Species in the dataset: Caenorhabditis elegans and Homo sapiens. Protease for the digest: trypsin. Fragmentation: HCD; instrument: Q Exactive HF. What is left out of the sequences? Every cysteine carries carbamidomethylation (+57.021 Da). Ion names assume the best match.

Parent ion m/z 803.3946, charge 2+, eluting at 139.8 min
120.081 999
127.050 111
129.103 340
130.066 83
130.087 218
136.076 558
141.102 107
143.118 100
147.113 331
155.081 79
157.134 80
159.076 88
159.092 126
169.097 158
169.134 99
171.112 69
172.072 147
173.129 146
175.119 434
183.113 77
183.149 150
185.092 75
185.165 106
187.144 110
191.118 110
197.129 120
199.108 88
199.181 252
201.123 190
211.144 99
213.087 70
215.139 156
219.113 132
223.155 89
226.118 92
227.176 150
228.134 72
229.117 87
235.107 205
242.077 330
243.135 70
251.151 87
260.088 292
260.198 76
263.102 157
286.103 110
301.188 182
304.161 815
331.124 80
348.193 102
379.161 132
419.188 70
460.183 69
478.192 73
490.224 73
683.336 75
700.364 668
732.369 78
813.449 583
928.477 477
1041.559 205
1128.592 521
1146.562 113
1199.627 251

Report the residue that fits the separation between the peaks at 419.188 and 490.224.
The peaks are 71.036 apart, matching alanine (A) with residue mass 71.037.

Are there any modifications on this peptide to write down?
No.

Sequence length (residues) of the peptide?
15 residues long.

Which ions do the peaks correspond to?
175.119 y1
304.161 y2
419.188 y3
490.224 y4
700.364 y6
813.449 y7
928.477 y8
1041.559 y9
1128.592 y10
1199.627 y11
260.088 b3
478.192 b5
683.336 y6-NH3
127.050 b2-H2O
242.077 b3-H2O
460.183 b5-H2O
159.076 int AS
173.129 int SL-CO
183.113 int SL-H2O
183.149 int LP-CO
191.118 int FA-CO
201.123 int SL
211.144 int LP
219.113 int FA
229.117 int LD
235.107 int DF-CO
263.102 int DF
120.081 imm(F)

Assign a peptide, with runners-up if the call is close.
GSDFASLDLPIADER
Probability: 99%

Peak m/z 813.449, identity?
m/z 813.449 is identified as y7, representing the last 7 residues (LPIADER), charge 1+.

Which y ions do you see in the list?
y1, y2, y3, y4, y6, y7, y8, y9, y10 and y11.